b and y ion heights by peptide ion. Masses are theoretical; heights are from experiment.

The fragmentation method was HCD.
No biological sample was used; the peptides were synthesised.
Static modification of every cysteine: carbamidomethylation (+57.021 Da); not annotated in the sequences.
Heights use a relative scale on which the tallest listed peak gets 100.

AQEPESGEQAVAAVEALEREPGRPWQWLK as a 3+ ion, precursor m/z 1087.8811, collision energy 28
[
m/z:147.113 | h:8 | label:y1
m/z:200.103 | h:100 | label:b2
m/z:329.146 | h:66 | label:b3
m/z:997.534 | h:8 | label:y16++
m/z:1068.571 | h:21 | label:y18++
m/z:1118.105 | h:10 | label:y19++
m/z:1153.624 | h:13 | label:y20++
m/z:1217.653 | h:19 | label:y21++
m/z:1282.174 | h:12 | label:y22++
m/z:1310.685 | h:17 | label:y23++
m/z:1354.201 | h:18 | label:y24++
m/z:1467.249 | h:50 | label:y26++
m/z:1531.770 | h:15 | label:y27++
]

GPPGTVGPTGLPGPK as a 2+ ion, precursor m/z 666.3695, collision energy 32
[
m/z:155.081 | h:45 | label:b2
m/z:244.166 | h:6 | label:y2
m/z:252.134 | h:8 | label:b3
m/z:301.187 | h:3 | label:y3
m/z:309.156 | h:6 | label:b4
m/z:398.240 | h:55 | label:y4
m/z:410.203 | h:8 | label:b5
m/z:509.272 | h:9 | label:b6
m/z:511.324 | h:2 | label:y5
m/z:566.293 | h:4 | label:b7
m/z:568.345 | h:3 | label:y6
m/z:589.332 | h:8 | label:y13++
m/z:637.859 | h:24 | label:y14++
m/z:766.446 | h:22 | label:y8
m/z:823.467 | h:62 | label:y9
m/z:922.536 | h:24 | label:y10
m/z:934.499 | h:4 | label:b11
m/z:1023.583 | h:11 | label:y11
m/z:1080.605 | h:22 | label:y12
m/z:1177.658 | h:100 | label:y13
]

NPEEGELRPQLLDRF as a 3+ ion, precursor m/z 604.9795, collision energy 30
[
m/z:166.086 | h:15 | label:y1
m/z:212.103 | h:19 | label:b2
m/z:322.187 | h:12 | label:y2
m/z:341.146 | h:12 | label:b3
m/z:437.214 | h:2 | label:y3
m/z:444.751 | h:9 | label:y7++
m/z:463.222 | h:1 | label:b8++
m/z:470.188 | h:7 | label:b4
m/z:522.801 | h:21 | label:y8++
m/z:550.298 | h:7 | label:y4
m/z:579.343 | h:62 | label:y9++
m/z:643.864 | h:21 | label:y10++
m/z:663.382 | h:13 | label:y5
m/z:672.375 | h:100 | label:y11++
m/z:736.896 | h:96 | label:y12++
m/z:801.418 | h:62 | label:y13++
m/z:849.944 | h:8 | label:y14++
m/z:888.494 | h:9 | label:y7
]

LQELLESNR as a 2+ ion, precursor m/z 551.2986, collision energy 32
[
m/z:175.119 | h:5 | label:y1
m/z:242.150 | h:45 | label:b2
m/z:289.162 | h:2 | label:y2
m/z:309.664 | h:1 | label:y5++
m/z:366.206 | h:1 | label:y6++
m/z:371.193 | h:24 | label:b3
m/z:376.194 | h:18 | label:y3
m/z:484.277 | h:4 | label:b4
m/z:494.757 | h:2 | label:y8++
m/z:505.237 | h:30 | label:y4
m/z:597.361 | h:1 | label:b5
m/z:618.321 | h:41 | label:y5
m/z:731.405 | h:36 | label:y6
m/z:860.447 | h:100 | label:y7
m/z:988.506 | h:5 | label:y8
]

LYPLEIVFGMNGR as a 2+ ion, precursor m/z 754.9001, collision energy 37
[
m/z:175.119 | h:24 | label:y1
m/z:277.155 | h:20 | label:b2
m/z:346.183 | h:7 | label:y3
m/z:534.245 | h:44 | label:y5
m/z:681.314 | h:100 | label:y6
m/z:780.382 | h:97 | label:y7
m/z:893.466 | h:79 | label:y8
m/z:1022.509 | h:91 | label:y9
m/z:1135.593 | h:42 | label:y10
m/z:1232.646 | h:65 | label:y11
]

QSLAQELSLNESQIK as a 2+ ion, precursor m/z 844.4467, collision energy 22
[
m/z:147.113 | h:14 | label:y1
m/z:216.098 | h:15 | label:b2
m/z:260.197 | h:14 | label:y2
m/z:329.182 | h:23 | label:b3
m/z:388.255 | h:7 | label:y3
m/z:400.219 | h:27 | label:b4
m/z:475.287 | h:25 | label:y4
m/z:528.278 | h:15 | label:b5
m/z:604.330 | h:12 | label:y5
m/z:644.841 | h:10 | label:y11++
m/z:657.320 | h:15 | label:b6
m/z:680.359 | h:8 | label:y12++
m/z:718.373 | h:43 | label:y6
m/z:736.901 | h:11 | label:y13++
m/z:770.404 | h:21 | label:b7
m/z:780.417 | h:4 | label:y14++
m/z:831.457 | h:33 | label:y7
m/z:857.436 | h:7 | label:b8
m/z:918.489 | h:100 | label:y8
m/z:970.520 | h:5 | label:b9
m/z:1031.573 | h:61 | label:y9
m/z:1084.563 | h:3 | label:b10
m/z:1160.616 | h:56 | label:y10
m/z:1213.606 | h:7 | label:b11
m/z:1288.674 | h:40 | label:y11
m/z:1300.638 | h:1 | label:b12
m/z:1359.711 | h:33 | label:y12
m/z:1428.697 | h:5 | label:b13
m/z:1472.796 | h:10 | label:y13
m/z:1541.781 | h:7 | label:b14
]

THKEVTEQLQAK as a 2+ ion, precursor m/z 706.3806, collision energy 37
[
m/z:147.113 | h:9 | label:y1
m/z:218.150 | h:17 | label:y2
m/z:239.114 | h:100 | label:b2
m/z:346.208 | h:13 | label:y3
m/z:367.209 | h:7 | label:b3
m/z:459.293 | h:12 | label:y4
m/z:477.238 | h:3 | label:b8++
m/z:496.251 | h:18 | label:b4
m/z:533.780 | h:2 | label:b9++
m/z:587.351 | h:9 | label:y5
m/z:595.320 | h:6 | label:b5
m/z:655.857 | h:7 | label:y11++
m/z:696.367 | h:3 | label:b6
m/z:716.394 | h:7 | label:y6
m/z:817.441 | h:15 | label:y7
m/z:825.410 | h:3 | label:b7
m/z:916.510 | h:13 | label:y8
m/z:953.469 | h:8 | label:b8
m/z:1045.552 | h:23 | label:y9
m/z:1066.553 | h:6 | label:b9
m/z:1173.647 | h:27 | label:y10
m/z:1265.648 | h:2 | label:b11
]

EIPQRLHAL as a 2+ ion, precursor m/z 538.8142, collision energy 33
[
m/z:132.102 | h:2 | label:y1
m/z:203.139 | h:6 | label:y2
m/z:243.134 | h:7 | label:b2
m/z:340.198 | h:5 | label:y3
m/z:369.219 | h:1 | label:b6++
m/z:369.224 | h:1 | label:y6++
m/z:417.751 | h:100 | label:y7++
m/z:437.748 | h:4 | label:b7++
m/z:453.282 | h:1 | label:y4
m/z:473.267 | h:4 | label:b8++
m/z:474.293 | h:3 | label:y8++
m/z:609.383 | h:4 | label:y5
m/z:624.346 | h:2 | label:b5
m/z:737.430 | h:10 | label:b6
m/z:737.442 | h:10 | label:y6
m/z:834.494 | h:97 | label:y7
m/z:874.489 | h:2 | label:b7
]

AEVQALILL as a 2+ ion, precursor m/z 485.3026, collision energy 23
[
m/z:132.102 | h:66 | label:y1
m/z:201.087 | h:16 | label:b2
m/z:245.186 | h:81 | label:y2
m/z:300.155 | h:6 | label:b3
m/z:358.270 | h:16 | label:y3
m/z:428.214 | h:9 | label:b4
m/z:499.251 | h:16 | label:b5
m/z:612.335 | h:79 | label:b6
m/z:725.419 | h:100 | label:b7
m/z:838.503 | h:26 | label:b8
]